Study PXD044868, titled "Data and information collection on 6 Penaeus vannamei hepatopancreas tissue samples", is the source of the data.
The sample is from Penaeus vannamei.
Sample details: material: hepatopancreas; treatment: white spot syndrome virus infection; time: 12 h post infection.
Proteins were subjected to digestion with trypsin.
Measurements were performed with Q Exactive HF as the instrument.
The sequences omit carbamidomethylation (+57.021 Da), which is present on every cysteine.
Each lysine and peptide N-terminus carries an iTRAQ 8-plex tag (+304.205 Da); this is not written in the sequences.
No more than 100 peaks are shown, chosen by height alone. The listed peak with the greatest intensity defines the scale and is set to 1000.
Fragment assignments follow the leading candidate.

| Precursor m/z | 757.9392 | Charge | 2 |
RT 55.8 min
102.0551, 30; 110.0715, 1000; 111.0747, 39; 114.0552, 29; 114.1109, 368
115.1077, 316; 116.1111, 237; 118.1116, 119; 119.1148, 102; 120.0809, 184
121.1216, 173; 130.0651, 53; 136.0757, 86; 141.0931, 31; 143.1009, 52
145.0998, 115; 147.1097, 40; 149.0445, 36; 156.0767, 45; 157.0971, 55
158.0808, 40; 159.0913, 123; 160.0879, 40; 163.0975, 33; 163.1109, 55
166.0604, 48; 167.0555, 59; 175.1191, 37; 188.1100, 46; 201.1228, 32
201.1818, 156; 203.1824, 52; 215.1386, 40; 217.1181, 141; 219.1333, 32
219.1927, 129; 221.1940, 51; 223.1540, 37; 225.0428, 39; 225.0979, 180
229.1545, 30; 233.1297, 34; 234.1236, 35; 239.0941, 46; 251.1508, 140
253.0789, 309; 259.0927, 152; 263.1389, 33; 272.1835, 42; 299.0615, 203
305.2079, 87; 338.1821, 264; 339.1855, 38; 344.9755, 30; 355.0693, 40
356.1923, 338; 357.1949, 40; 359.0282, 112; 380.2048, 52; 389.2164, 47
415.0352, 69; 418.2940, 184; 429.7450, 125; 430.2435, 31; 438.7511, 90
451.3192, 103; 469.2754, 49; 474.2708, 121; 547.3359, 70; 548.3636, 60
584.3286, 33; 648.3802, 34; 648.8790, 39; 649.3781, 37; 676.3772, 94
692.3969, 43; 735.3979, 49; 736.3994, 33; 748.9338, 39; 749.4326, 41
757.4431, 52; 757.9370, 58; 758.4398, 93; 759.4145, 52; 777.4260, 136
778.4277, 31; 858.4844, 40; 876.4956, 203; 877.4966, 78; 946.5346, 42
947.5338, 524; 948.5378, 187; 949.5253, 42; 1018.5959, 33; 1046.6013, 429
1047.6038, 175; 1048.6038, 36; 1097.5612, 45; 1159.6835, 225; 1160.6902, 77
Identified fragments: 102.0551 = Imm-E | 110.0715 = Imm-H | 111.0747 = Imm-H M+1 | 114.1109 = reporter | 115.1077 = reporter | 116.1111 = reporter | 118.1116 = reporter | 119.1148 = reporter | 121.1216 = reporter | 201.1228 = y_2-H2O | 219.1333 = y_2 | 223.1540 = int. IH-CO | 225.0979 = int. HS | 251.1508 = int. IH | 259.0927 = int. EE | 338.1821 = y_3-H2O | 339.1855 = y_3-H2O M+1 | 356.1923 = y_3 | 357.1949 = y_3 M+1 | 418.2940 = b_1 | 469.2754 = y_4 | 547.3359 = b_2 | 648.3802 = a_3 | 648.8790 = b_9++ | 649.3781 = b_9++ M+1 | 676.3772 = b_3 | 692.3969 = b_10++ | 748.9338 = parent-H2O++ | 749.4326 = a_4 | 757.9370 = parent++ | 758.4398 = parent++ M+1 | 777.4260 = b_4 | 778.4277 = b_4 M+1 | 858.4844 = b_5-H2O | 876.4956 = b_5 | 877.4966 = b_5 M+1 | 947.5338 = b_6 | 948.5378 = b_6 M+1 | 1046.6013 = b_7 | 1047.6038 = b_7 M+1 | 1048.6038 = b_7 M+2 | 1159.6835 = b_8 | 1160.6902 = b_8 M+1
Putative peptide: LEETVAVIHSL (very strong)
Formula: C61[13C]7H115N16[15N]O21 | Calculated monoisotopic mass: 1513.8659 Da | Error: -1.3 ppm | Share of listed intensity explained: 63% | Backbone bonds with an ion: 10 of 10 | Protein match: Succinate--CoA ligase [ADP-forming] subunit beta, mitochondrial (C7M84_000500, A0A3R7SY44) | Location: 220-230 | Organism: Penaeus vannamei | Observed mass: 1513.864 Da